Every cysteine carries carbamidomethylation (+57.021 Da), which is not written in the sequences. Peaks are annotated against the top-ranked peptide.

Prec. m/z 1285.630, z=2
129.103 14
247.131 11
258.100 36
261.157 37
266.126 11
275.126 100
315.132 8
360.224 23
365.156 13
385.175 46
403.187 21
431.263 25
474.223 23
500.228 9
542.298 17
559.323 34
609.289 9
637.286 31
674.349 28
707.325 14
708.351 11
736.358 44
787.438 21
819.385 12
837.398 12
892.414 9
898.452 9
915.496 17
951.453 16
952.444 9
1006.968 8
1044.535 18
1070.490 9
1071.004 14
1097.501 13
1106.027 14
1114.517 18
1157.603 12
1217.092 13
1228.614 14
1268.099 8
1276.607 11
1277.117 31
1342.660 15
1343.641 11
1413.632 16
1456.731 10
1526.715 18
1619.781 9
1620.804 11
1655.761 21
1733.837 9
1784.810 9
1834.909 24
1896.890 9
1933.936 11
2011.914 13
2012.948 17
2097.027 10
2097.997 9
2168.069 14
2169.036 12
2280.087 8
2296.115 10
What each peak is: {"y2": 261.16, "y3": 360.22, "y4": 431.26, "y5": 559.32, "y6": 674.35, "y7": 787.44, "y8": 915.50, "y9": 1044.54, "y10": 1157.60, "y13": 1456.73, "y14": 1619.78, "y15": 1733.84, "y16": 1834.91, "y17": 1933.94, "y18": 2097.03, "y19": 2168.07, "y20": 2296.12, "y21(2+)": 1217.09, "b2": 275.13, "b3": 403.19, "b4": 474.22, "b5": 637.29, "b6": 736.36, "b7": 837.40, "b8": 951.45, "b9": 1114.52, "b12": 1413.63, "b12(2+)": 707.33, "b13": 1526.72, "b14": 1655.76, "b15(2+)": 892.41, "b16": 1896.89, "b17": 2011.91, "b18(2+)": 1070.49, "b19(2+)": 1106.03, "y1-H2O": 129.10, "y5-NH3": 542.30, "y8-NH3": 898.45, "b3-H2O": 385.18, "b7-H2O": 819.39, "b9-NH3": 1097.50, "a2": 247.13, "a5": 609.29, "precursor-H2O(2+)": 1276.61, "precursor-NH3(2+)": 1277.12, "int. HQ": 266.13, "int. DQA": 315.13, "int. HQAY": 500.23}
Leading candidate: HHQAYVTNYNNALEQLDQAVNK
P(correct): 0.99
Mods: none
Molecular formula: C111H168N34O37
Theoretical neutral mass: 2569.2310 Da
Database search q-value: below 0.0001
Measured neutral mass: 2569.245 Da

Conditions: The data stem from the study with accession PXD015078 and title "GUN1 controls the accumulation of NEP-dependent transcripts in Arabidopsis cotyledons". Source species: Arabidopsis thaliana. Recorded for this sample: strain: Col-0; genotype: wild type; material: seedlings (cotyledons); treatment: lincomycin; time: 6 days after sowing; extract: soluble protein fraction. The sample was digested using trypsin. Note that the instrument was Q Exactive.